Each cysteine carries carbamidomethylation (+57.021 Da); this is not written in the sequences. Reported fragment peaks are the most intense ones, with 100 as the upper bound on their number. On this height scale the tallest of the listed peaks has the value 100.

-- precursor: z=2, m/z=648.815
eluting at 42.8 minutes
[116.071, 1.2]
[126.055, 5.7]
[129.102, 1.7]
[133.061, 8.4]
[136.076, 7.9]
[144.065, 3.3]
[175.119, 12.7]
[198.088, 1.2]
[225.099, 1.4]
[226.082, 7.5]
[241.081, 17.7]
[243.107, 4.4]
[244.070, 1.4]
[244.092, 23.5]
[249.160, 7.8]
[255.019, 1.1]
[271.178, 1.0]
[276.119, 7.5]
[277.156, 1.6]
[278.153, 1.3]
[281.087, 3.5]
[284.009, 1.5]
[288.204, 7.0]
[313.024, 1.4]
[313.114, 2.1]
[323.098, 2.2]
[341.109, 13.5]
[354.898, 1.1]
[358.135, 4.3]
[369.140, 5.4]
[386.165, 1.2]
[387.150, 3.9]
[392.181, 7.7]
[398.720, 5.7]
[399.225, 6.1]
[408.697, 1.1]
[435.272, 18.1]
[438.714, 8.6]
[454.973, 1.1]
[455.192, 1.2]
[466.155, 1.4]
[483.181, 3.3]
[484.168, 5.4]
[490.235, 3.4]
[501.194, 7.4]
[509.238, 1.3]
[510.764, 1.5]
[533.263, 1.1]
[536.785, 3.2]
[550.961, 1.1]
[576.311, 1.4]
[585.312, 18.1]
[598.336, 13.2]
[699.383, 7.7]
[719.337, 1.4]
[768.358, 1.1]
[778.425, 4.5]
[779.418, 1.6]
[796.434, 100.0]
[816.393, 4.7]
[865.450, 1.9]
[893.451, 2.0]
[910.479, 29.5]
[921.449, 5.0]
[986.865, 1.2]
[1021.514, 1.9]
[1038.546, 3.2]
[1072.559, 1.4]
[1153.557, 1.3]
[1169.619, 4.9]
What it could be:
* (ac)-TDQNPTYFLR (prob. 99%)
Modified residues: acetylation on the N-terminus; Formula: C58H85N15O19; Share of listed intensity explained: 67%; Protein's organism: Homo sapiens; Order not shown by the fragments: none
Peak identities:
- 116.071: a1
- 136.076: Imm-Y
- 144.065: b1
- 175.119: y1
- 241.081: b2-H2O
- 243.107: int QN
- 244.092: int DQ
- 271.178: y2-NH3
- 288.204: y2
- 358.135: int DQN
- 369.140: b3-H2O
- 387.150: b3
- 398.720: y6^2
- 435.272: y3
- 455.192: int DQNP
- 483.181: b4-H2O
- 484.168: b4-NH3
- 501.194: b4
- 509.238: int PTYF
- 510.764: y8-H2O^2
- 598.336: y4
- 699.383: y5
- 778.425: y6-H2O
- 796.434: y6
- 893.451: y7-NH3
- 910.479: y7
- 1021.514: y8-NH3
- 1038.546: y8
- 1153.557: y9

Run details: Sample organism: Homo sapiens. Enzyme: trypsin. MS2 fragmentation method: HCD.